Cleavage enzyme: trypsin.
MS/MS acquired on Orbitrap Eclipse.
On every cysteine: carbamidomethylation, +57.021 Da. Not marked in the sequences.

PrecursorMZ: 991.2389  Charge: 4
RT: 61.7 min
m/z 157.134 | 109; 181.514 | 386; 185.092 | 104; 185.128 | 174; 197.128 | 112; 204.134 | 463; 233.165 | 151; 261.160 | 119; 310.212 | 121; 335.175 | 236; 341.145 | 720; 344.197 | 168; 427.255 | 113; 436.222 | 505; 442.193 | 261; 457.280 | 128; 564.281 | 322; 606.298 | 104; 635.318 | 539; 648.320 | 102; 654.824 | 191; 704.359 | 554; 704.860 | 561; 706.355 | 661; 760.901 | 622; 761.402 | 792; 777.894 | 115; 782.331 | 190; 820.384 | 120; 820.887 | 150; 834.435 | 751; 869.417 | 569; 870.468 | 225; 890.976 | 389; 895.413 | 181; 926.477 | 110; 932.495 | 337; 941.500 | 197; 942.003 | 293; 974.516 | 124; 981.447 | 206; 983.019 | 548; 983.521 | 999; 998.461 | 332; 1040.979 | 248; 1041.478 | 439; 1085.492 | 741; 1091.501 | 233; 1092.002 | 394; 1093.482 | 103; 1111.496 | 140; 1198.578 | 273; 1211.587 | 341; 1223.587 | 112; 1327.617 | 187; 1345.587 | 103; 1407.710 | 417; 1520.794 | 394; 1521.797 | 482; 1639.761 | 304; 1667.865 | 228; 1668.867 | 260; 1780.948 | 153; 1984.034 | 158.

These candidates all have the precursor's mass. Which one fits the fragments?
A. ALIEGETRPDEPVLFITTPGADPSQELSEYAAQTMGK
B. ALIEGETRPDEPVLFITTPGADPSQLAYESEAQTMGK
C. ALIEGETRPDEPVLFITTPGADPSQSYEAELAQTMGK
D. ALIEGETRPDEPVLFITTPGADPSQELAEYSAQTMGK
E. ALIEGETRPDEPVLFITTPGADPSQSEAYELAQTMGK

Option A, ALIEGETRPDEPVLFITTPGADPSQELSEYAAQTMGK.

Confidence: 0.99
Peak labels:
204.13 → y(2)
335.18 → y(3)
436.22 → y(4)
564.28 → y(5)
635.32 → y(6)
706.36 → y(7)
869.42 → y(8)
998.46 → y(9)
1085.49 → y(10)
1198.58 → y(11)
1327.62 → y(12)
1639.76 → y(15)
820.38 → y(15)^2
1040.98 → y(20)^2
1091.50 → y(21)^2
185.13 → b(2)
427.26 → b(4)
870.47 → b(8)
1211.59 → b(11)
606.30 → b(11)^2
654.82 → b(12)^2
1407.71 → b(13)
704.36 → b(13)^2
1520.79 → b(14)
760.90 → b(14)^2
1667.87 → b(15)
834.44 → b(15)^2
1780.95 → b(16)
890.98 → b(16)^2
941.50 → b(17)^2
932.50 → b(17)-H2O^2
983.02 → b(18)-H2O^2
983.52 → b(18)-NH3^2
157.13 → a(2)
185.09 → int(PS)
197.13 → int(PV)
233.17 → int(LF-CO)
261.16 → int(LF)
310.21 → int(PVL)
341.15 → int(PGAD)
442.19 → int(PSQE)
457.28 → int(PVLF)
704.86 → b(13)^2 isotope
761.40 → b(14)^2 isotope
820.89 → y(15)^2 isotope
942.00 → b(17)^2 isotope
1041.48 → y(20)^2 isotope
1092.00 → y(21)^2 isotope
1521.80 → b(14) isotope
1668.87 → b(15) isotope